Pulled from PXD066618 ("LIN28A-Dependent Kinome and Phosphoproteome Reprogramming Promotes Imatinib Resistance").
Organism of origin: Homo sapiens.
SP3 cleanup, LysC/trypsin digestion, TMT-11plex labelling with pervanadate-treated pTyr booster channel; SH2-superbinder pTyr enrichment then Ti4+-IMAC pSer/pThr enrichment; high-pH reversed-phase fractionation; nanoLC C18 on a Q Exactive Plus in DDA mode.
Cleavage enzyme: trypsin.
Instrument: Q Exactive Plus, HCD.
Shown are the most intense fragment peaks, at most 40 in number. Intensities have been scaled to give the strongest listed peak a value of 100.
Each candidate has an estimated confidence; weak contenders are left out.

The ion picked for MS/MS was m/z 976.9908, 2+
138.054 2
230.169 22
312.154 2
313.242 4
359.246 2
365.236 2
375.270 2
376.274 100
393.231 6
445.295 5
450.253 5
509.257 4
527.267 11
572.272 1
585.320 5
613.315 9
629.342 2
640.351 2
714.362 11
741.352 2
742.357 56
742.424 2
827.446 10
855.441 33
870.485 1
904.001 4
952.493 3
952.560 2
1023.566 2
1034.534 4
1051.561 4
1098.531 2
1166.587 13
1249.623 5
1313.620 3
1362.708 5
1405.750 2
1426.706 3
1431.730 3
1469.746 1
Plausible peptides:
#1 (tmt)-YGYEIPVDM(ox)LC(triox)K(tmt)	90%
Molecular formula: C81[13C]8H139N15[15N]2O27S2
Bond coverage: 11 of 11
Observed mass: 1951.967 Da
Order not fixed by the main ion series: none
Matched peaks: 376.274 [y1] | 527.267 [y2] | 640.351 [y3] | 1098.531 [y7] | 393.231 [b1] | 450.253 [b2] | 613.315 [b3] | 742.357 [b4] | 855.441 [b5] | 952.493 [b6] | 1051.561 [b7] | 1166.587 [b8] | 1313.620 [b9] | 1426.706 [b10] | 359.246 [y1-NH3] | 509.257 [y2-H2O] | 1034.534 [y7-CH4SO] | 1249.623 [b9-CH4SO] | 1362.708 [b10-CH4SO] | 365.236 [a1] | 585.320 [a3] | 714.362 [a4] | 827.446 [a5] | 1023.566 [a7] | 312.154 [internal PVD] | 572.272 [internal PVDM(ox)L] | 230.169 [whole tag]